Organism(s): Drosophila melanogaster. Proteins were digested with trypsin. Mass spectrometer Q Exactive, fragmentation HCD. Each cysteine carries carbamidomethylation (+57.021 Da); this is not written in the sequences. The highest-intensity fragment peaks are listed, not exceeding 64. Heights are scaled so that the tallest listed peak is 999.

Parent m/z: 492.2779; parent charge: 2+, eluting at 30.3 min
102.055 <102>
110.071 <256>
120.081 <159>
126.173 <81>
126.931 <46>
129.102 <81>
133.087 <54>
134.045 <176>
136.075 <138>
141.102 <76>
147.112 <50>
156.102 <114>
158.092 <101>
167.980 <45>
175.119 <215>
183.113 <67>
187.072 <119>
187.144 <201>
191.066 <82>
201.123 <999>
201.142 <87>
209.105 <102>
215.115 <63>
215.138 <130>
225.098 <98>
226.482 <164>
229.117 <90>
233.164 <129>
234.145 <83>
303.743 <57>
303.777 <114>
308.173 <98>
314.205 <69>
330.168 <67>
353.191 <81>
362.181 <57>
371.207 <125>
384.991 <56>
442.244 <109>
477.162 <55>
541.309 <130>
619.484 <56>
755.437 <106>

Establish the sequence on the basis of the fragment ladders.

The precursor sits at m/z 492.2779 with charge 2+, so the neutral mass is 982.541 Da.

y ladder (C-terminus first), start = water + proton (19.018):
y1 147.112: +128.094 = K
y2 234.145: +87.033 = S
y3 371.207: +137.062 = H
y4 442.244: +71.037 = A
y5 541.309: +99.065 = V
y7 755.437: +214.128 = perhaps L/I + T (order unknown)
The whole peptide (MH+) lies 228.11 above the last y ion, matching perhaps D + L/I, or E + V, or M + P (order unknown)

Reading the b ions from the N-terminus, with a proton (1.007) as the start:
b2 229.117: +228.110 = perhaps D + L/I, or E + V, or M + P (order unknown)
b3 330.168: +101.051 = T

Across the two ladders, b 330.168 to the complement of y 541.309: 113.08 = L/I

What the steps support is <228.110>TLVAHSK; they leave the rest open. L = Leu or Ile.

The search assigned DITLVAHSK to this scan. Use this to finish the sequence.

DI accounts for the 228.110 gap (calc. 228.111).
Total: 982.545 Da calculated, 982.541 Da from the precursor.

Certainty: 0.99
Identified fragments: 110.071 H immonium, 129.102 y1-H2O, 147.112 y1, 201.123 a2, 229.117 b2, 234.145 y2, 308.173 int(VAH), 330.168 b3, 353.191 y3-H2O, 371.207 y3, 442.244 y4, 541.309 y5, 755.437 y7